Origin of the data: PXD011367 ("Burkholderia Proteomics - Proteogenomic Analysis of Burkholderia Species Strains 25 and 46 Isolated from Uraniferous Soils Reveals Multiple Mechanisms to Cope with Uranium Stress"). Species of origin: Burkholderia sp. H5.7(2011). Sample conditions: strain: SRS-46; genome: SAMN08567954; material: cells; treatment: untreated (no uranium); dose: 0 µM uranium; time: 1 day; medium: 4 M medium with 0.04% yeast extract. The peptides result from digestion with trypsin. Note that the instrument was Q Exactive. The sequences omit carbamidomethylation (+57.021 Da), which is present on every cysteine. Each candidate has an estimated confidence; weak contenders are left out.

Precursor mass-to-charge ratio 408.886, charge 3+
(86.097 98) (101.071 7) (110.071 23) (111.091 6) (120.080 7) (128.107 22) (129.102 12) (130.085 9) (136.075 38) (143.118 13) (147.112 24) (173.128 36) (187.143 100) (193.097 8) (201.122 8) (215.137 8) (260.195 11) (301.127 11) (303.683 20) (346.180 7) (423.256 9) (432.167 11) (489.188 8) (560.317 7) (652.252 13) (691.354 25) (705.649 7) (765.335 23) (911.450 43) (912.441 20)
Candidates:
  VTLGYMHYLK (0.99)
Formula: C58H89N13O14S | Bonds covered: 7 of 9 | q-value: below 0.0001 | Observed mass: 1223.636 Da | Order not fixed by the main ion series: V1-T2, G4-Y5
Ion assignments: 86.097: L/I immonium | 110.071: H immonium | 129.102: y1-H2O | 130.085: y1-NH3 | 136.075: Y immonium | 147.112: y1 | 173.128: a2 | 187.143: internal-TL-CO | 201.122: b2 | 215.137: internal-TL | 260.195: y2 | 301.127: internal-HY | 346.180: y5^2 | 423.256: y3 | 432.167: internal-YMH | 489.188: internal-GYMH | 560.317: y4 | 691.354: y5 | 911.450: y7